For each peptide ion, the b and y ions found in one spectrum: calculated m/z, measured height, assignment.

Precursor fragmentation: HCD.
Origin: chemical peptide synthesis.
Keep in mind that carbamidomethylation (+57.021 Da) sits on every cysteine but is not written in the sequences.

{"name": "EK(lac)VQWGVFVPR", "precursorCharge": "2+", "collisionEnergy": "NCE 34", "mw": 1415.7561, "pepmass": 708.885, "mz": [175.12,272.17,330.17,371.24,518.31,557.29,617.38,674.40,860.48,988.54,1087.60], "y": [100,19,26,8,15,1,6,48,47,44,41], "annotation": ["y1","y2","b2","y3","y4","b4","y5","y6","y7","y8","y9"]}

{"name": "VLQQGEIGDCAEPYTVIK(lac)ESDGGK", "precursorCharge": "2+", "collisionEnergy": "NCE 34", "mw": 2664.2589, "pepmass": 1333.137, "mz": [147.11,204.13,213.16,261.16,341.22,376.18,463.21,469.28,592.26,655.34,768.43,792.37,905.46,1004.53,1105.57,1365.69,1494.73], "y": [10,7,12,35,23,17,65,9,44,15,14,100,63,14,28,95,12], "annotation": ["y1","y2","b2","y3","b3","y4","y5","b4","y6","b6","b7","y7","y8","y9","y10","y12","y13"]}

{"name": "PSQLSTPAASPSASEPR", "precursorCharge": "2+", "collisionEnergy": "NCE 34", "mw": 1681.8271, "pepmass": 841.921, "mz": [175.12,185.09,272.17,313.15,426.23,513.27,535.27,559.28,614.31,646.32,743.37,830.40,901.44,972.47,1069.53,1170.57,1257.61,1370.69,1585.78], "y": [7,3,23,29,13,2,3,2,2,1,13,11,8,4,100,20,39,11,1], "annotation": ["y1","b2","y2","b3","b4","b5","y11++","y5","b6","y6","y7","y8","y9","y10","y11","y12","y13","y14","y16"]}

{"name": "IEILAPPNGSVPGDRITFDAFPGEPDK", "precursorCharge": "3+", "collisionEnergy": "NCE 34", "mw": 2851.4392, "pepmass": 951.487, "mz": [147.11,243.13,262.14,356.22,359.19,469.30,488.22,488.24,540.34,545.26,642.31,789.38,860.41,881.43,1002.99,1060.01,1108.53,1154.60,1157.06,1192.58,1761.84], "y": [23,100,12,50,70,5,4,4,3,6,63,7,13,8,3,5,21,4,45,9,9], "annotation": ["y1","b2","y2","b3","y3","b4","y9++","y4","b5","y5","y6","y7","y8","y16++","y19++","y20++","y21++","b22++","y22++","y23++","y16"]}